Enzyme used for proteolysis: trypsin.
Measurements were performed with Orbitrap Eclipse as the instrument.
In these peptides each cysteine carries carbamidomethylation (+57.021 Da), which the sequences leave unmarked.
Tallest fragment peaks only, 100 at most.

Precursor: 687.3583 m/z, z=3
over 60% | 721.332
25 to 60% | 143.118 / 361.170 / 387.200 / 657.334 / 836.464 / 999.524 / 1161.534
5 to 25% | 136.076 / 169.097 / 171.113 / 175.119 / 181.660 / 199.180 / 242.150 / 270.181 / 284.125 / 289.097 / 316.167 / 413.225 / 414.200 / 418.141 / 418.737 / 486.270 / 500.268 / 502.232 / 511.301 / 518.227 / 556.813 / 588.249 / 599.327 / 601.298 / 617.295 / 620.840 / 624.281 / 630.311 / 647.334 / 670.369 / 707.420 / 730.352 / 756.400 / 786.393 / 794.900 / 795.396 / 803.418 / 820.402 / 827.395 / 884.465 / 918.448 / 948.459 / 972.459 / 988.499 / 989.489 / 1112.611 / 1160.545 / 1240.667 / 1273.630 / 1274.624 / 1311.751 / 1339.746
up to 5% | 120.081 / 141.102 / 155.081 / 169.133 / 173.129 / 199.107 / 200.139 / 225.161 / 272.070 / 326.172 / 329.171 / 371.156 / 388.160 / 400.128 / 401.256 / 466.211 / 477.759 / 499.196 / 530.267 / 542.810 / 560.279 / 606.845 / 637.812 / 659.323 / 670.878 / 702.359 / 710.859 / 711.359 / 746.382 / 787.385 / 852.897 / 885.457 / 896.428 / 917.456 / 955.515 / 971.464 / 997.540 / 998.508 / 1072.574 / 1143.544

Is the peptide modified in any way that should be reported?
Yes, the following: oxidation on M17.

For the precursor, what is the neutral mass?
2059.053 Da = 3 × (m/z − 1.00728).

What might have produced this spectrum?
SRPGLPVEYLQVPSASM[Oxidation]GR
Certainty: 99%

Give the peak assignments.
136.076: Y immonium | 175.119: y1 | 326.172: int(PVE) | 329.171: y7-CH4SO²⁺ | 361.170: y7²⁺ | 418.737: b8²⁺ | 466.211: y4 | 500.268: b9²⁺ | 511.301: b5 | 556.813: b10²⁺ | 560.279: y6-CH4SO | 620.840: b11²⁺ | 624.281: y6 | 657.334: y7-CH4SO | 670.369: b12²⁺ | 707.420: b7 | 721.332: y7 | 756.400: y8-CH4SO | 820.402: y8 | 836.464: b8 | 884.465: y9-CH4SO | 948.459: y9 | 997.540: y10-CH4SO | 999.524: b9 | 1112.611: b10 | 1240.667: b11 | 1311.751: a12 | 1339.746: b12

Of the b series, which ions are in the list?
b5, b7, b8, b9, b10, b11 and b12.

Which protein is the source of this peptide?
Diacylglycerol acyltransferase/mycolyltransferase Ag85C (fbpC, P9WQN9), residues 48 to 66.